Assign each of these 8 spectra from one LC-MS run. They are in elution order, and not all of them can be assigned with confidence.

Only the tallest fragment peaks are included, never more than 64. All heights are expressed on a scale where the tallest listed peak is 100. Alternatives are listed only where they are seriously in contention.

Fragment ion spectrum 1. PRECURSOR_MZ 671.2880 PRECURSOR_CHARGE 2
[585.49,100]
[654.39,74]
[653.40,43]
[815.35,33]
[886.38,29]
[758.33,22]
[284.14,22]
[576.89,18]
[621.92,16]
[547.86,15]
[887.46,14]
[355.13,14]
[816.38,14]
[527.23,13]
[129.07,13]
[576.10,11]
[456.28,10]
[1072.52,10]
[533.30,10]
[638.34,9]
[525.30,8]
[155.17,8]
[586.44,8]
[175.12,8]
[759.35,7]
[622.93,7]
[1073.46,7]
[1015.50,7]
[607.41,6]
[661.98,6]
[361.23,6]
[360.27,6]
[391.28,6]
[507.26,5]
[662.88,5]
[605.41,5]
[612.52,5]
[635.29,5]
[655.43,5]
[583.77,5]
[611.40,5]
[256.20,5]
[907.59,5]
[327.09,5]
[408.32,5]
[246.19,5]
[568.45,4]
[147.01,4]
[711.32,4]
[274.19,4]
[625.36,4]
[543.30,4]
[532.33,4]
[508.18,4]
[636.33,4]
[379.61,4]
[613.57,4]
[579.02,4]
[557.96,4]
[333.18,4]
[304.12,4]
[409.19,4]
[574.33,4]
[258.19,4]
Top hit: GDPGEAGPQGDQ[Deamidated]GR
Estimated confidence: 0.50
Other contenders: GDPGEAGPQ[Deamidated]GDQGR (prob. 0.45)
Localization is not certain.
Assignments under the best match: 585.49 [y12(2+)]; 815.35 [y8]; 886.38 [y9]; 758.33 [y7]; 887.46 [y9 isotope]; 816.38 [y8 isotope]; 527.23 [b6]; 456.28 [b5]; 1072.52 [y11]; 533.30 [y5]; 155.17 [b2-H2O]; 175.12 [y1]; 759.35 [y7 isotope]; 1073.46 [y11 isotope]; 1015.50 [y10]; 361.23 [y3]; 327.09 [b4]; 408.32 [y8(2+)]

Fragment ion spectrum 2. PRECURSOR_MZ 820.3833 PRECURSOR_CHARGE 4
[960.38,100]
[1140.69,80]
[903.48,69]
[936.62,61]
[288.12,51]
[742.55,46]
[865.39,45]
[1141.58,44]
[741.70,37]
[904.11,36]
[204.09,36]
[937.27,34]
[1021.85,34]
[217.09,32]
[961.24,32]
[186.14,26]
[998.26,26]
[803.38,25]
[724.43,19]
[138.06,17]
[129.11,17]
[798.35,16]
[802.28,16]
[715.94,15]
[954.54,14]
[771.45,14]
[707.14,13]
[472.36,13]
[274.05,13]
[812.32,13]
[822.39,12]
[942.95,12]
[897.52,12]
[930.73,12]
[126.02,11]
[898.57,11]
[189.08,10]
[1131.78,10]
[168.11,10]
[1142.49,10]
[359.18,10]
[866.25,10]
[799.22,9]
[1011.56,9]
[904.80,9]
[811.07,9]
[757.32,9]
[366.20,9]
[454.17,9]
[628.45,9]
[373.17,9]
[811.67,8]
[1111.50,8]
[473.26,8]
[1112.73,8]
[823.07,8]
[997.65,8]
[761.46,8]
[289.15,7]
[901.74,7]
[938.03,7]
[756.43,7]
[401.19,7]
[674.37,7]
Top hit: SEALAVDGAGKPGAEEAQDPEGKGEQEHSQQ[Deamidated]K
Estimated confidence: 0.35
Other contenders: SEALAVDGAGKPGAEEAQDPEGKGEQEHSQ[Deamidated]QK (prob. 0.25); SEALAVDGAGKPGAEEAQDPEGKGEQ[Deamidated]EHSQQK (prob. 0.15); SEALAVDGAGKPGAEEAQ[Deamidated]DPEGKGEQEHSQQK (prob. 0.05)
Localization is not certain.
Assignments under the best match: 960.38 [y28(3+)]; 1140.69 [y21(2+)]; 903.48 [y26(3+)]; 936.62 [y27(3+)]; 288.12 [b3]; 865.39 [y25(3+)]; 741.70 [b16(2+) or y13(2+)]; 1021.85 [y30(3+)]; 217.09 [b2]; 129.11 [y1-H2O]; 472.36 [b5]; 189.08 [a2]; 757.32 [y6]; 454.17 [b5-H2O]; 628.45 [y5]; 373.17 [a4]; 401.19 [b4]

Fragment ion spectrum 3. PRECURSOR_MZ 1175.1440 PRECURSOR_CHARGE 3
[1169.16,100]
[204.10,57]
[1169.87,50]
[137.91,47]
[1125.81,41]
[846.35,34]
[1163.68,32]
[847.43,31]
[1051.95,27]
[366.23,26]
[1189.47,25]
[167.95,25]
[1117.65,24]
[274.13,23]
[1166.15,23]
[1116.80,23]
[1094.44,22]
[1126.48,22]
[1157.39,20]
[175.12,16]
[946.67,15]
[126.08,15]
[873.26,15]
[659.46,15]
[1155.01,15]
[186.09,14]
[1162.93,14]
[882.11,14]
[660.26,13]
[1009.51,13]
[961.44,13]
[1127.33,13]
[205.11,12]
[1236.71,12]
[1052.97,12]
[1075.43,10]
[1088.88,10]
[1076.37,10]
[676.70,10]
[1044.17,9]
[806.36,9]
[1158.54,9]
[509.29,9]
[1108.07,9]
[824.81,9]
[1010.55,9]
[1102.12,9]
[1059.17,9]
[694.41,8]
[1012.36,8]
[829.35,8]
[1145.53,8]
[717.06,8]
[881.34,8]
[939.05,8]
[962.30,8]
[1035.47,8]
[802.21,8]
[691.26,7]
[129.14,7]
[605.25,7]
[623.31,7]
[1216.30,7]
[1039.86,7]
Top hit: ELEHNAEETYGEN[Deamidated]DENTDDKNNDGEEQEVR
Estimated confidence: 0.45
Other contenders: ELEHNAEETYGENDEN[Deamidated]TDDKNNDGEEQEVR (prob. 0.40); ELEHNAEETYGENDENTDDKNNDGEEQEVR as its M+1 isotope (prob. 0.05)
Assignments under the best match: 1169.16 [parent-H2O(3+)]; 137.91 [y2(2+)]; 1125.81 [y19(2+)]; 846.35 [y7]; 1189.47 [y10]; 274.13 [y2]; 175.12 [y1]; 946.67 [y16(2+)]; 659.46 [y11(2+)]; 882.11 [y15(2+)]; 961.44 [y8]; 1075.43 [y9]; 806.36 [b7-NH3]; 509.29 [b4]; 694.41 [b6]; 829.35 [y7-NH3]; 1145.53 [y20-H2O(2+)]; 717.06 [y12(2+)]; 881.34 [b15(2+)]; 962.30 [y8 isotope]; 1035.47 [b9-H2O]; 605.25 [b5-H2O]; 623.31 [b5]

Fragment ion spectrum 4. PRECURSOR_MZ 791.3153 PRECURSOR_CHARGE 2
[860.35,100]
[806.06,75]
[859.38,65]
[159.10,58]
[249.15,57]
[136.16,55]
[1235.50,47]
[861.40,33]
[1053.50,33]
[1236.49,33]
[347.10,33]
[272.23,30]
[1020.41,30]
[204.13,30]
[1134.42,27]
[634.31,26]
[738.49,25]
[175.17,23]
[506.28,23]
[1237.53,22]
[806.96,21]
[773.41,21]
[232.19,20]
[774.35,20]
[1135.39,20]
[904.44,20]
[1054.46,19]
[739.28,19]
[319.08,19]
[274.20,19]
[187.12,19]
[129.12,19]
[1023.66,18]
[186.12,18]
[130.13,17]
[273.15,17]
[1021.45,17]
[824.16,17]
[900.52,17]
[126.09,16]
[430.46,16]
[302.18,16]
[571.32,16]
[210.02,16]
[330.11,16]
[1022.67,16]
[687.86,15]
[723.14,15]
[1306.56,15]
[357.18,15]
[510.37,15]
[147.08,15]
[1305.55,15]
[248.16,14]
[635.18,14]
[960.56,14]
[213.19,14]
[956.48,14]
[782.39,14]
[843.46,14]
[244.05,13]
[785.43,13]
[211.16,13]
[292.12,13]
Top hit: no peptide assigned

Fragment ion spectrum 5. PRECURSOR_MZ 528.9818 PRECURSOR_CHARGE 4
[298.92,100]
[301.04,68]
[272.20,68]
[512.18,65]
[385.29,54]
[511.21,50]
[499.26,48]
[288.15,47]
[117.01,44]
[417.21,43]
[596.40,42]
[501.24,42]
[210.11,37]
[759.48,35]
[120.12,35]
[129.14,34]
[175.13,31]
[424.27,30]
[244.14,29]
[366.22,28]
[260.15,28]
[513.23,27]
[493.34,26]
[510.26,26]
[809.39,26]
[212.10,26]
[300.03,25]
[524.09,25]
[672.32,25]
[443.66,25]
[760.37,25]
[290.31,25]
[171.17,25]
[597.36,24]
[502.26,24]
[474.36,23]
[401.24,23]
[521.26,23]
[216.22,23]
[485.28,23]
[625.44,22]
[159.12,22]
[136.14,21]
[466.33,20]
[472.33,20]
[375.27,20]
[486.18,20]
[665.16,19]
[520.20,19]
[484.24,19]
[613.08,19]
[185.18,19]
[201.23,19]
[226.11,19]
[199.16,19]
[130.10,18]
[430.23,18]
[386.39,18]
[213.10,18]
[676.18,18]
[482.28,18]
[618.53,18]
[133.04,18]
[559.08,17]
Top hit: YPHGGC[Carbamidomethyl]RGWDDSVHSEPR as its M+1 isotope
Estimated confidence: 0.50
Other contenders: YPHGGC[Carbamidomethyl]R[Deamidated]GWDDSVHSEPR (prob. 0.40)
Either deamidation, or the instrument picked a heavier isotope.
Assignments under the best match: 272.20 [y2]; 512.18 [b5]; 175.13 [y1]; 513.23 [b5 isotope]; 672.32 [b6]; 401.24 [y3]; 521.26 [y9(2+)]; 625.44 [y5]; 159.12 [immonium W]; 136.14 [immonium Y]; 201.23 [y3(2+)]

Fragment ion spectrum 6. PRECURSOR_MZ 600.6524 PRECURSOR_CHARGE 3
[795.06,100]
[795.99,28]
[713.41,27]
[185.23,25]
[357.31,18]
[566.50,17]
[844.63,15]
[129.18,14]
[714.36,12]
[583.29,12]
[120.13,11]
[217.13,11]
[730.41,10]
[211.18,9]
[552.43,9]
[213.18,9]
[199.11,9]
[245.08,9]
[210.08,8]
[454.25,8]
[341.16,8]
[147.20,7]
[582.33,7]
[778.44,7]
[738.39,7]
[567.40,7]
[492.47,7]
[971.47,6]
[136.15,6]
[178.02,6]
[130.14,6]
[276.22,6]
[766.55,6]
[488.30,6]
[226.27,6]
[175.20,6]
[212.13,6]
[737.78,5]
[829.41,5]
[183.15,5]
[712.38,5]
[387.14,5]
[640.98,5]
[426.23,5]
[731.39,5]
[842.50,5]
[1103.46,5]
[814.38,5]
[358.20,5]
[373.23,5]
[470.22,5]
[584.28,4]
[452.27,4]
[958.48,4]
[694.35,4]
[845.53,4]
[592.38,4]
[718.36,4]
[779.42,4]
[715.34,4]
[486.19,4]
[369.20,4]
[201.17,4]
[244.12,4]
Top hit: GGTGQTGGLTQPKKDEPK as its M+1 isotope
Estimated confidence: 0.60
Other contenders: none
Assignments: 129.18 [y1-H2O]; 583.29 [b13-H2O(2+) or y10-H2O(2+)]; 245.08 [a4 or y4(2+)]; 147.20 [y1]; 778.44 [b16(2+)]; 488.30 [y4]; 470.22 [y4-H2O]; 958.48 [b11]; 244.12 [y2]

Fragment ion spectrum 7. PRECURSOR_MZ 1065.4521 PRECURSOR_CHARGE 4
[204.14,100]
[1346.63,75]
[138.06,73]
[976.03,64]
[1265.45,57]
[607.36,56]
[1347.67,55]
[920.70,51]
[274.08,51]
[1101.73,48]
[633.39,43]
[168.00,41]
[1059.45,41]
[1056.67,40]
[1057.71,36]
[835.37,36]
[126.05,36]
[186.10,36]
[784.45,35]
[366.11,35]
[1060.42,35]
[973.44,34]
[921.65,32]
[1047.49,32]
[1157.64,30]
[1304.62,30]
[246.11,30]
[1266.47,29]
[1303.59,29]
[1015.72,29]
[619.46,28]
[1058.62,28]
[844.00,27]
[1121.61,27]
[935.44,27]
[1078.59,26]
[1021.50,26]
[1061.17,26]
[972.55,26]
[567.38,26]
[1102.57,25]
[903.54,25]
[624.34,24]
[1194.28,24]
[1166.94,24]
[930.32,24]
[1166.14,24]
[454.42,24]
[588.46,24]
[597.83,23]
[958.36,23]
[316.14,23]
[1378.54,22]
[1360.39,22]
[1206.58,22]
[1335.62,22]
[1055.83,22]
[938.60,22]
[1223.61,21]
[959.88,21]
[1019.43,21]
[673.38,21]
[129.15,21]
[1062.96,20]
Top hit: LC[Carbamidomethyl]SGHGYC[Carbamidomethyl]TTGAIC[Carbamidomethyl]IC[Carbamidomethyl]DESFQGDDC[Carbamidomethyl]SVFSHDLPSYIK as its M+2 isotope
Estimated confidence: 0.90
Other contenders: none
Bond coverage: 14 of 36 | Order not fixed by the main ion series: L1-C2, S3-C8, T9-G11, C14-I15, S19-V27, D31-L32, P33-K37
Assignments: 1265.45 [b12]; 607.36 [y5]; 274.08 [b2]; 1101.73 [y19(2+)]; 633.39 [b12(2+)]; 1059.45 [y9]; 835.37 [y7]; 1060.42 [y9 isotope]; 246.11 [a2]; 1266.47 [b12 isotope]; 1303.59 [y22(2+)]; 935.44 [b8]; 972.55 [y8]; 1194.28 [b11]; 1166.14 [y20(2+)]; 597.83 [b11(2+)]; 1378.54 [b13]; 1206.58 [y10]; 1223.61 [y21(2+)]; 1019.43 [b18-H2O(2+)]; 129.15 [y1-H2O]; 1062.96 [b19-H2O(2+)]

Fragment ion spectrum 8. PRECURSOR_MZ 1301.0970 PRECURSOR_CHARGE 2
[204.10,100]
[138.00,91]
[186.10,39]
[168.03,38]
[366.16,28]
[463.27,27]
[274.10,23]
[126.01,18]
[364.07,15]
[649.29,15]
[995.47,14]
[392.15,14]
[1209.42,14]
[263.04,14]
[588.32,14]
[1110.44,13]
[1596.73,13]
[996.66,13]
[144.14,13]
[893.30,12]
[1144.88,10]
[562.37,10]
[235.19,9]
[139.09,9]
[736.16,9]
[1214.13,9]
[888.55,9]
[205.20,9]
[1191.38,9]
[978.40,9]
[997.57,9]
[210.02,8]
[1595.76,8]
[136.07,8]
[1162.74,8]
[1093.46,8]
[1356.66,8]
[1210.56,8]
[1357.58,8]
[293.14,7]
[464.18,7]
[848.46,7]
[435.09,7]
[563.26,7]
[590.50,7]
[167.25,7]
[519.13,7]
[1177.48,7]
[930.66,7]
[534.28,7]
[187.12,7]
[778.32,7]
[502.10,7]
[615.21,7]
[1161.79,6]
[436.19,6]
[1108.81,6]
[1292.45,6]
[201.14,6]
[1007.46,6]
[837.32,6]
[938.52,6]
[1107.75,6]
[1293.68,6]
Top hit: VYQ[Deamidated]AVTDDLPAAFVDGTTSGGDSDAK
Estimated confidence: 0.98
Other contenders: none
Bond coverage: 15 of 25 | Order not fixed by the main ion series: V1-Y2, T6-D7, P10-A12, G20-K26
Assignments: 463.27 [b4]; 364.07 [a3]; 649.29 [y7]; 995.47 [y11]; 392.15 [b3]; 1209.42 [y13]; 263.04 [b2]; 1110.44 [y12]; 893.30 [b8]; 562.37 [b5]; 235.19 [a2]; 736.16 [y8]; 1191.38 [y13-H2O]; 978.40 [a9 or y11-NH3]; 1595.76 [y17]; 136.07 [immonium Y]; 1093.46 [y12-NH3]; 1356.66 [y14]; 1210.56 [y13 isotope]; 1357.58 [y14 isotope]; 464.18 [b4 isotope]; 435.09 [a4]; 534.28 [a5]; 778.32 [b7]; 201.14 [y2-NH3]; 837.32 [y9]; 938.52 [y10]

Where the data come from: Taxon: Homo sapiens. Proteolytic enzyme: trypsin. The measurements used Orbitrap Fusion Lumos as the mass spectrometer and HCD for fragmentation. The fragment scans are low resolution (about ±0.5 m/z).